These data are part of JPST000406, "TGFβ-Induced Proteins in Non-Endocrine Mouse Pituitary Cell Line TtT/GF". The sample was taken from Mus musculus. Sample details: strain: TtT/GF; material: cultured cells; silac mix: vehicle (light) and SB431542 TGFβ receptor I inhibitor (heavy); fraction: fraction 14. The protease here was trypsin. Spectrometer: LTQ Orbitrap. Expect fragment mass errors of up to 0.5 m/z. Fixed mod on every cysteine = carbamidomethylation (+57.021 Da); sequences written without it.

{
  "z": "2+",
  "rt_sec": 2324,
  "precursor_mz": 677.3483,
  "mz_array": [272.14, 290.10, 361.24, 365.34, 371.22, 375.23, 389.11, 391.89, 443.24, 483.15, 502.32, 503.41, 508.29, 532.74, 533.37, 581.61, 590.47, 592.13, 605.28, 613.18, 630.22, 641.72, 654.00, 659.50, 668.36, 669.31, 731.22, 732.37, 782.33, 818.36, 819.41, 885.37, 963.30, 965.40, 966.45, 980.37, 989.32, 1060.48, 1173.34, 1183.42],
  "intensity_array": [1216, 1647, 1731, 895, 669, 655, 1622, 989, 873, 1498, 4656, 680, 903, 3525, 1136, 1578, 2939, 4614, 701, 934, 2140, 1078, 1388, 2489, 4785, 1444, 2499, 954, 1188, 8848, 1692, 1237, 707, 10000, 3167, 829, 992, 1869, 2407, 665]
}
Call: SSDVFSTQHALR(+6.02)
ID confidence: 0.99
Alternatives: none close
Modifications: a heavy SILAC label on R12 | Theoretical neutral mass: 1352.6780 Da | Error: +3.0 ppm | Intensity explained: 73% | Bond coverage: 10 of 11 | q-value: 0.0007 | Protein match: Chromosome-associated kinesin KIF4 (Kif4, P33174) | Protein positions: 508-519 | Protein's organism: Mus musculus | Measured neutral mass: 1352.682 Da
Fragment annotation: b3-H2O at 272.14, b3 at 290.10, y3 at 365.34, b4-H2O at 371.22, b4 at 389.11, y8 2+ at 483.15, y4 at 502.32, y4 13C at 503.41, a5 at 508.29, y9 2+ at 532.74, y10 2+ at 590.47, b6-H2O at 605.28, y5-NH3 at 613.18, y5 at 630.22, p-H2O 2+ at 668.36, y6 at 731.22, y6 13C at 732.37, y7 at 818.36, y7 13C at 819.41, y8 at 965.40, y8 13C at 966.45, b9 at 989.32, b10 at 1060.48, b11 at 1173.34